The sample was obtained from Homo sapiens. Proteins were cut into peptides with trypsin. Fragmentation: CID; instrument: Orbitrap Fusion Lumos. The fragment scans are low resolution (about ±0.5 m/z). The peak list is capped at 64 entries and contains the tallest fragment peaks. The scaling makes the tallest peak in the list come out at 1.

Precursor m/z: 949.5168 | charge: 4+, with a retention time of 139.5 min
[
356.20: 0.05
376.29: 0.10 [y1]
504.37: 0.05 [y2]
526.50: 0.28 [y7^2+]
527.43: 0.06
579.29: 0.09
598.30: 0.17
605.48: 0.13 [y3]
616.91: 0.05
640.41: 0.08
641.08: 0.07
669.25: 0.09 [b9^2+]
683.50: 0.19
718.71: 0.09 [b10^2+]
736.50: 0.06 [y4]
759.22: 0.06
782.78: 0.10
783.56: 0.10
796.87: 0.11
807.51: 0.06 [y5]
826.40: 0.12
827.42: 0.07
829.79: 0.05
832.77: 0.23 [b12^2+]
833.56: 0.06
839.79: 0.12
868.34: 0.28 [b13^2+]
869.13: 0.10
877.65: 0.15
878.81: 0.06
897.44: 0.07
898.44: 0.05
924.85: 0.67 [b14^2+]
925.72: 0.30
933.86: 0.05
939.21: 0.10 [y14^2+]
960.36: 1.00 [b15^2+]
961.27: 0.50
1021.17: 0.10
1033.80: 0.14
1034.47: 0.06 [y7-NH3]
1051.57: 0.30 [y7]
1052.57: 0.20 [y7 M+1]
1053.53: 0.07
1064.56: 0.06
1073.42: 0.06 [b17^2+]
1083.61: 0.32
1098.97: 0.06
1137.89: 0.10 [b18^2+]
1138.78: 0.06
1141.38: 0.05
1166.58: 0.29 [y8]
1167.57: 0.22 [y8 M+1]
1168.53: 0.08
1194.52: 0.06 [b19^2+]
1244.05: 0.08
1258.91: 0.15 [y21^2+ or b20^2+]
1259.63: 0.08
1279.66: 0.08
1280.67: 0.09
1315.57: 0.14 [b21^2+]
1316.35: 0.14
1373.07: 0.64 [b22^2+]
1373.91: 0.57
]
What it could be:
1. [TMT6plex]-K[TMT6plex]GPAPELQGVEVALAPEELELDPM[Oxidation]AMTQK[TMT6plex] (confidence 95%)
Modifications: a TMT 6/10/11-plex tag on the N-terminus, a TMT 6/10/11-plex tag on K1, oxidation on M24 and a TMT 6/10/11-plex tag on K29 | Elemental formula: C159[13C]12H283N36[15N]3O52S2 | Calculated monoisotopic mass: 3794.0454 Da | Protein's organism: Homo sapiens | Neutral mass: 3794.038 Da | Order not shown by the fragments: K1-G9, E11-V12, P16-E17, E20-L21, P23-M24